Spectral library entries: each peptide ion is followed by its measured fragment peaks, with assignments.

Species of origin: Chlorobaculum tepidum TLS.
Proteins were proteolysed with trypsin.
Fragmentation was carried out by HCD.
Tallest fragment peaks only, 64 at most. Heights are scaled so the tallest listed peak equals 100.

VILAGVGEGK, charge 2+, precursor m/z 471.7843
183.113	3	?
183.149	5	?
185.129	8	internal-LA
185.165	100	a2
186.124	5	y2-H2O
187.071	4	internal-GE
189.087	12	?
197.129	4	?
199.071	4	?
199.181	5	internal-IL-CO
204.134	22	y2
211.144	3	?
213.160	47	b2
214.119	6	internal-GVG
217.082	7	?
219.149	3	?
227.175	3	internal-IL
228.134	4	internal-AGV
235.074	4	?
240.134	3	?
242.150	7	internal-LAG
244.093	3	internal-GEG
246.181	3	?
258.145	6	?
270.145	4	?
271.177	3	?
276.155	6	?
282.181	5	?
313.224	6	?
315.167	8	y3-H2O
326.244	5	b3
333.177	12	y3
341.219	4	internal-LAGV
343.161	4	internal-GVGE
347.192	3	?
382.143	3	?
390.198	32	y4
414.199	3	?
415.241	3	?
443.236	5	?
446.261	5	?
489.267	9	y5
499.288	3	?
528.278	3	y6-H2O
528.326	6	?
546.288	42	y6
556.319	6	?
563.318	8	?
573.346	3	?
599.315	3	y7-H2O
617.325	46	y7
627.316	12	?
662.387	7	?
671.408	4	?
684.414	3	?
685.418	4	?
695.356	4	?
708.297	4	?
712.399	3	y8-H2O
726.385	7	?
727.434	3	?
728.439	3	?
730.409	71	y8
843.492	6	y9
Posterior probability: 99%

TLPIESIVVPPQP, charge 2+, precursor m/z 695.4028
183.149	9	?
185.165	3	?
187.144	10	a2
197.128	5	b2-H2O
207.113	4	?
211.144	8	?
212.139	7	?
213.159	3	?
215.139	5	b2
226.118	27	y2-H2O
227.102	14	y2-NH3
243.134	4	?
265.118	3	?
282.182	3	?
284.124	4	?
284.160	3	?
295.176	6	?
305.161	5	?
312.155	3	?
312.190	3	b3
323.171	34	y3-H2O
340.186	20	internal-PIE
341.182	16	y3
371.003	3	?
380.193	3	?
383.191	4	?
409.208	11	?
420.208	5	?
427.218	10	internal-PIES
429.234	3	internal-ESIV
438.234	100	y4
438.269	3	?
468.283	3	?
482.259	4	?
496.277	4	?
511.288	4	?
512.309	3	?
522.293	10	?
528.307	3	?
536.307	3	b5-H2O
540.303	11	internal-PIESI
583.271	4	?
595.345	4	?
605.330	4	?
611.375	3	?
621.360	4	?
623.337	6	b6-H2O
639.371	22	internal-PIESIV
641.352	3	b6
718.411	9	?
720.429	5	?
722.410	6	?
723.405	6	?
736.422	6	b7-H2O
738.441	10	?
754.434	3	b7
821.474	6	?
825.402	3	?
826.402	3	?
835.493	9	b8-H2O
954.437	3	?
966.529	3	?
996.459	3	?
1060.596	4	y10-H2O
Posterior probability: 99%